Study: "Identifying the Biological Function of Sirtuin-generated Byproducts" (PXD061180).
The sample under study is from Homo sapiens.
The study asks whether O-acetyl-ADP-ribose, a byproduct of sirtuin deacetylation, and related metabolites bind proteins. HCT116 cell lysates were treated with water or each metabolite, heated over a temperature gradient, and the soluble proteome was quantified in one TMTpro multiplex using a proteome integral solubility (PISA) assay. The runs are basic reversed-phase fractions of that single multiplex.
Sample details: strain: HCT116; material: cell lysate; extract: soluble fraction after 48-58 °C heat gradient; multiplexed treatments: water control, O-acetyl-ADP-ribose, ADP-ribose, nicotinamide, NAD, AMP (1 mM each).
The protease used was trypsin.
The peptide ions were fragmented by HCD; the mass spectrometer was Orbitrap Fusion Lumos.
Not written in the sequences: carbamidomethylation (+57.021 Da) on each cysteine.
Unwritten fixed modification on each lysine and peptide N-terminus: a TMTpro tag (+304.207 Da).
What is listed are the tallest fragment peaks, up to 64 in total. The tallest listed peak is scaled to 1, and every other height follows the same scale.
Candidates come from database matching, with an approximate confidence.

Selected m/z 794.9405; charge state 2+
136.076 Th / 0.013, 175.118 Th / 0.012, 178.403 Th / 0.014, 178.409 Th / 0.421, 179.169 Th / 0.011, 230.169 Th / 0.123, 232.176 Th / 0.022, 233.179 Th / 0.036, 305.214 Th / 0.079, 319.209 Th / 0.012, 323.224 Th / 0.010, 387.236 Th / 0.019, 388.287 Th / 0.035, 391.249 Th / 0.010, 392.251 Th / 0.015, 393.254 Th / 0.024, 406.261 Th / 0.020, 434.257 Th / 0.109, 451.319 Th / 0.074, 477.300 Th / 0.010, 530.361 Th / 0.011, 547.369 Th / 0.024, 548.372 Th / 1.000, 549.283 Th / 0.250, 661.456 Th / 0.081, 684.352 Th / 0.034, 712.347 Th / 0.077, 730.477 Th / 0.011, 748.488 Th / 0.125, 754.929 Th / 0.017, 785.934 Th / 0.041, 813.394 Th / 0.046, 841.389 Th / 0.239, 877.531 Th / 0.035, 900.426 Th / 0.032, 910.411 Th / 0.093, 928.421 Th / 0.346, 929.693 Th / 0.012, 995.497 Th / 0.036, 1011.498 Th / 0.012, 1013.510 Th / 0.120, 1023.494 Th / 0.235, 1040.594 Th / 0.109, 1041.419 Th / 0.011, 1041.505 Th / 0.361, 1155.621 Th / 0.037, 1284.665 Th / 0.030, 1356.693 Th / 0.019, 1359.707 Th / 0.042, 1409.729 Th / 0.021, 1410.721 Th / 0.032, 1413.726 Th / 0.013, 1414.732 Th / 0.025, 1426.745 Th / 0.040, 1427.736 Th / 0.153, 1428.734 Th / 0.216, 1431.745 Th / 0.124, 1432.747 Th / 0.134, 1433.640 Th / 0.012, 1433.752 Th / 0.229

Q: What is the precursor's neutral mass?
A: 1587.866 Da, i.e. (m/z − 1.00728) × 2.

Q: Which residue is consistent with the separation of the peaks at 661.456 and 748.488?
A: The step is 87.032; serine (S) has residue mass 87.032 and matches it.

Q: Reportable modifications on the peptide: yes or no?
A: None.

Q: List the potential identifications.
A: EDYESLPK 99%

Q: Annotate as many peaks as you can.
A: 451.319: y1, 548.372: y2, 661.456: y3, 748.488: y4, 877.531: y5, 1040.594: y6, 1155.621: y7, 434.257: b1, 549.283: b2, 712.347: b3, 841.389: b4, 928.421: b5, 1041.505: b6, 530.361: y2-H2O, 730.477: y4-H2O, 910.411: b5-H2O, 1023.494: b6-H2O, 406.261: a1, 684.352: a3, 813.394: a4, 900.426: a5, 1013.510: a6, 785.934: precursor-H2O^2, 136.076: imm(Y), 305.214: whole tag

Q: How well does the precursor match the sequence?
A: The calculated value is m/z 794.9393, and the resulting error is +1.5 ppm.

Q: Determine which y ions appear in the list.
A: y1, y2, y3, y4, y5, y6 and y7.

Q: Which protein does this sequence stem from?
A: Deoxynucleoside triphosphate triphosphohydrolase SAMHD1 (SAMHD1, Q9Y3Z3), residues 471 to 478.

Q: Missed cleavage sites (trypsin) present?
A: Count: 0.